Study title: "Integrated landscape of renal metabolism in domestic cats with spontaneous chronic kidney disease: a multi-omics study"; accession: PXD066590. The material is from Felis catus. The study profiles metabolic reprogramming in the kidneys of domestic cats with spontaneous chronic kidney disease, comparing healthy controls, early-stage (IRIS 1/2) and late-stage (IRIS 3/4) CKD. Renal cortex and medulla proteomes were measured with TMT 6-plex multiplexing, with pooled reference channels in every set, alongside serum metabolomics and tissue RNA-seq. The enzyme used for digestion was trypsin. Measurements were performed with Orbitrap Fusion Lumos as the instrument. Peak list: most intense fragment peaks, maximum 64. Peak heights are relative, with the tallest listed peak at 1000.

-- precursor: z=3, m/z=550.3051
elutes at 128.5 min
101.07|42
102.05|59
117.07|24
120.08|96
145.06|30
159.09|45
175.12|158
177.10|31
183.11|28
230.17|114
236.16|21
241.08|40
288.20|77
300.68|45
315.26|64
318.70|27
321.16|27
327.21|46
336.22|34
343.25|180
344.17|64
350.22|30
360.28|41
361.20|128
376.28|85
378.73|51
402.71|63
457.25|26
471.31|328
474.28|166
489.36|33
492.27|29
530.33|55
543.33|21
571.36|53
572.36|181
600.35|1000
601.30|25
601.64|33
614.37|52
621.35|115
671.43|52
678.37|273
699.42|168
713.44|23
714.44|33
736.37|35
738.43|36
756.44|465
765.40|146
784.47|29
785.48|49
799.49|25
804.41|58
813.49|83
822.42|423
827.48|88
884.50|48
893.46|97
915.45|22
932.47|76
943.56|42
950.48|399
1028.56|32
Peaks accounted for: 175.12 y1 +R | 361.20 y2 +W | 474.28 y3 +L | 621.35 y4 +F | 678.37 y5 +G | 765.40 y6 +S | 822.42 y7 +G | 893.46 y8 +A | 950.48 y9 +G | 343.25 b1 +[TMT6plex]-I | 471.31 b2 +Q | 600.35 b3 +E | 699.42 b4 +V | 756.44 b5 +G | 827.48 b6 +A | 884.50 b7 +G | 1028.56 b9 +SG | 344.17 y2-NH3 | 457.25 y3-NH3 | 804.41 y7-H2O | 402.71 y7-H2O++ | 932.47 y9-H2O | 738.43 b5-H2O | 315.26 a1 | 572.36 a3 | 671.43 a4 | 799.49 a6 | 117.07 GS-CO internal | 145.06 GS internal | 101.07 immonium Q | 102.05 immonium E | 120.08 immonium F | 159.09 immonium W | 230.17 tag ion
Top candidate: [TMT6plex]-IQEVGAGSGFLWR, probability 99%
Modified residues: a TMT 6/10/11-plex tag on the N-terminus; Elemental formula: C73[13C]4H118N19[15N]O20; Monoisotopic mass: 1647.8936 Da; Intensity explained: 81%; Cleavages seen: 12 of 12; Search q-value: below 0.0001; Protein: Long-chain-fatty-acid--CoA ligase ACSBG1 (ACSBG1, A0ABI7Z3X1); Taxon: Felis catus; Precursor neutral mass: 1647.893 Da